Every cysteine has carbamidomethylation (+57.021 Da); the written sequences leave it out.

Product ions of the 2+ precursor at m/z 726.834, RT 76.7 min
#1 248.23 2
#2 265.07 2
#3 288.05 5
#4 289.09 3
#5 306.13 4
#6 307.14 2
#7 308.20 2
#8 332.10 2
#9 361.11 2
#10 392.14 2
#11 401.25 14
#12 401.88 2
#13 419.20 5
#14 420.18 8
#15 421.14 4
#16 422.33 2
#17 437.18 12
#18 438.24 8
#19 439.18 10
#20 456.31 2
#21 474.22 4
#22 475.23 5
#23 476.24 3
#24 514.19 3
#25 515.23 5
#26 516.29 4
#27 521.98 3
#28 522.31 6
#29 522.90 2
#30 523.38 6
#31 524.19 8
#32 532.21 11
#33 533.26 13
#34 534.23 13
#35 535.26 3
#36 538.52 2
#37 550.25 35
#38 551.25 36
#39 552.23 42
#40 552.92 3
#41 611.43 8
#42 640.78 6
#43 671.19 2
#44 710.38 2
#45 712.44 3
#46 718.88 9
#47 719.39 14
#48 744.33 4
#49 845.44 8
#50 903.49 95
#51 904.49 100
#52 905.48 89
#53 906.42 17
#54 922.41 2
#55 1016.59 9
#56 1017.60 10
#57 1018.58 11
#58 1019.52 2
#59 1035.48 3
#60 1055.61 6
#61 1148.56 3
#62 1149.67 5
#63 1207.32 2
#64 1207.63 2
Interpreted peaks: 248.23 -> y2 +TK, 533.26 -> y5 +LGD, 719.39 -> y7 +DA, 903.49 -> y9 +PS, 1016.59 -> y10 +I, 306.13 -> b3 +SSM, 437.18 -> b4 +M, 550.25 -> b5 +I, 515.23 -> y5-H2O, 288.05 -> b3-H2O, 419.20 -> b4-H2O, 532.21 -> b5-H2O, 522.31 -> a5
Top hit: SSMMIPSDALGDTK
ID confidence: 99%
Matched intensity: 30% | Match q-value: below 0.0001 | Protein: Glutathione peroxidase (AB1Y20_021876, A0AB34JJK8) | Organism: Prymnesium parvum | Order not shown by the fragments: S1-M3, P6-S7, D8-A9, L10-D12, T13-K14

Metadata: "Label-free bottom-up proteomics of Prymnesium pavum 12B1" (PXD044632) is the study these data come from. The sample was prepared from Prymnesium parvum. Sample conditions: strain: 12B1; material: lyophilized cell pellet; extract: tryptic peptides (urea/SDS lysate). Enzymatic digestion was performed using trypsin. Fragment spectra were generated by CID and measured on Orbitrap Fusion. Fragments were measured at unit resolution, so match them within 0.5 m/z.